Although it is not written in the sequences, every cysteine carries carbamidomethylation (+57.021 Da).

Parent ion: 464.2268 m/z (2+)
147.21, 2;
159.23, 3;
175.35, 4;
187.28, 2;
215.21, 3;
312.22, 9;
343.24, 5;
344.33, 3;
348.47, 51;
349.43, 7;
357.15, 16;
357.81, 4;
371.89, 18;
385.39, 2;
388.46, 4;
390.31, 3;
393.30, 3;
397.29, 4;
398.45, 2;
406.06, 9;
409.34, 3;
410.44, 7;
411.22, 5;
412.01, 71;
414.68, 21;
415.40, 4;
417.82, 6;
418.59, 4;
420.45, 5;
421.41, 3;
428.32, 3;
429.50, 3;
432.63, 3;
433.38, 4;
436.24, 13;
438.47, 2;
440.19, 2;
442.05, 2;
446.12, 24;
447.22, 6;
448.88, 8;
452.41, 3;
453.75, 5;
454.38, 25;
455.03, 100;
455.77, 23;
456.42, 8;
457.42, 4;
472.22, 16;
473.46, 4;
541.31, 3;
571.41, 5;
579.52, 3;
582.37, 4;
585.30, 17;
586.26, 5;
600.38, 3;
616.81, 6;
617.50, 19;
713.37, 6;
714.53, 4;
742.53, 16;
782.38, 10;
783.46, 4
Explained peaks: 312.22 is y(2) +HR, 472.22 is y(3) +C, 585.30 is y(4) +I, 713.37 is y(5) +Q, 357.15 is y(5) 2+, 414.68 is y(6) 2+ +D, 215.21 is b(2) +VD, 343.24 is b(3) +Q, 455.03 is prec-H2O 2+, 586.26 is y(4) iso1
Candidates:
  VDQICHR | 0.99
Mods: only the fixed ones; Theoretical neutral mass: 926.4392 Da; Bond coverage: 5 of 6; Order not fixed by the main ion series: H6-R7

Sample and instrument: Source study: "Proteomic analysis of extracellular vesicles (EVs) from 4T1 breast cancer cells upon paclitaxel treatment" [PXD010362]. Derived from Mus musculus. Tandem mass spectra were obtained on LTQ Orbitrap Elite. Fragment m/z values are accurate only to about 0.5.